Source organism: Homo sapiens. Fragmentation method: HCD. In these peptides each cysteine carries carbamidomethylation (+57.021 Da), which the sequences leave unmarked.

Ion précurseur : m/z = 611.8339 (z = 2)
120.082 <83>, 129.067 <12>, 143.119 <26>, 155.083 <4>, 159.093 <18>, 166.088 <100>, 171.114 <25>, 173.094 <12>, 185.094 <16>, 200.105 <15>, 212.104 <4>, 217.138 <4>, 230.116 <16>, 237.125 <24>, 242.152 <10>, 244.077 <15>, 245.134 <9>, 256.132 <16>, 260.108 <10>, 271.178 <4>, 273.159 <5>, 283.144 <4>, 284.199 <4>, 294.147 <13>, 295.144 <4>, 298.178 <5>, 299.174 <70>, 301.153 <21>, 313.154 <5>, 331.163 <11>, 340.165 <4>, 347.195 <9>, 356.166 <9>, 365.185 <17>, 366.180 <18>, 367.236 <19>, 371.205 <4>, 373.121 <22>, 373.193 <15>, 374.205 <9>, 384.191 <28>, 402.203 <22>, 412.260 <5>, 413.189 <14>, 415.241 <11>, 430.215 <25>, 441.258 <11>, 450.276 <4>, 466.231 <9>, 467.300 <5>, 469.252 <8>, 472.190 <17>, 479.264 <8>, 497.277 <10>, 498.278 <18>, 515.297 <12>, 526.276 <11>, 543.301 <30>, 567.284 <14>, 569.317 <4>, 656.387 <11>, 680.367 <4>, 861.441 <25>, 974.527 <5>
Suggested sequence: GLQMLLTTAGAF
P(correct): 0.99
Modified residues: none | Formula: C55H91N13O16S | Error: +8.6 ppm | Residues whose order the peaks leave open: G1-L2
Identified fragments: {"y1": 166.088, "imm F": 120.082, "b3": 299.174, "b5": 543.301, "a2": 143.119, "b2": 171.114, "b4": 430.215, "y2": 237.125, "internal-TAGA": 301.153, "y4": 365.185, "internal-TAG": 230.116, "internal-AGA": 200.105, "internal-LQM": 373.193, "y6": 567.284, "b4-NH3": 413.189, "y3": 294.147, "internal-AG": 129.067, "internal-TA": 173.094, "b5-NH3": 526.276, "internal-TTAG": 331.163, "b6": 656.387, "internal-LQ": 242.152, "internal-QM": 260.108, "internal-ML": 245.134, "y5": 466.231, "y7": 680.367, "a3": 271.178, "internal-TA-H2O": 155.083, "internal-ML-CO": 217.138, "internal-TAG-H2O": 212.104}